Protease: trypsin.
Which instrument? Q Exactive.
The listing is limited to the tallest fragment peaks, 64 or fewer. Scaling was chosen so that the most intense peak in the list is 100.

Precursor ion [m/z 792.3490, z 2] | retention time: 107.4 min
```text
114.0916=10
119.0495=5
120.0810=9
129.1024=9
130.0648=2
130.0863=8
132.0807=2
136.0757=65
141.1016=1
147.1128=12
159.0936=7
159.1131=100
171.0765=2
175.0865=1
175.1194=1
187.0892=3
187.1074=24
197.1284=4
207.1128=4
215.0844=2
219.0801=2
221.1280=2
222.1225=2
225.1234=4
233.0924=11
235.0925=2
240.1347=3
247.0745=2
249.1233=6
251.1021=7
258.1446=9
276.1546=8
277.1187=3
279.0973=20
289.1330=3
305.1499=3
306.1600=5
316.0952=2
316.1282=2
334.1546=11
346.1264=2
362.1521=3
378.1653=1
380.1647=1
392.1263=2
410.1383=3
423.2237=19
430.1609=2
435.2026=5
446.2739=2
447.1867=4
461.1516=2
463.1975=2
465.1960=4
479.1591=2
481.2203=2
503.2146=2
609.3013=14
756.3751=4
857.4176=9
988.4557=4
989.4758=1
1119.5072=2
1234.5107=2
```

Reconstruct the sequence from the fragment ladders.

Charge 2+ and m/z 792.3490 put the neutral mass of the precursor at 1582.683 Da.

Series: y; read from: C-terminus; start: water plus a proton (19.018):
y1 147.1128: +128.0950 = K
y2 276.1546: +129.0418 = E
y3 423.2237: +147.0691 = F
y4 609.3013: +186.0776 = W
y5 756.3751: +147.0738 = F
y6 857.4176: +101.0425 = T
y7 988.4557: +131.0381 = M
y8 1119.5072: +131.0515 = M
Subtract the last y ion from the whole peptide (MH+): 464.18 = an unread stretch

Reading the b ions from the N-terminus, with a proton (1.007) as the start:
b2 187.1074: +186.1001 = possibly S + V
b4 465.1960: +278.0886 = possibly D + Y, or M + M(+15.99)

Putting the steps together: [gap 186.1001][gap 278.0886]MMTFWFEK. This is not a full sequence.

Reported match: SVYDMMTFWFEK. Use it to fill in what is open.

- SV: calculated 186.100, observed 186.1001
- YD: calculated 278.090, observed 278.0886
Whole peptide: calculated 1582.684 Da, measured 1582.683.

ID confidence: very strong, 99%
Annotation: 159.1131 -> a2, 136.0757 -> imm Y, 187.1074 -> b2, 279.0973 -> int. YD, 423.2237 -> y3, 609.3013 -> y4, 147.1128 -> y1, 334.1546 -> int. FW, 857.4176 -> y6, 258.1446 -> y2-18, 120.0810 -> imm F, 129.1024 -> y1-18, 276.1546 -> y2, 130.0863 -> y1-17, 251.1021 -> int. YD-28, 159.0936 -> imm W, 249.1233 -> int. TF, 306.1600 -> int. FW-28, 435.2026 -> int. TFW, 988.4557 -> y7, 447.1867 -> b4-18, 756.3751 -> y5, 465.1960 -> b4, 362.1521 -> int. MTF-18, 277.1187 -> int. FE, 410.1383 -> int. YDM, 247.0745 -> int. DM, 1119.5072 -> y8, 481.2203 -> int. FWF, 221.1280 -> int. TF-28, 479.1591 -> int. DMMT, 463.1975 -> int. WFE, 219.0801 -> int. DM-28, 380.1647 -> int. MTF, 378.1653 -> int. VYD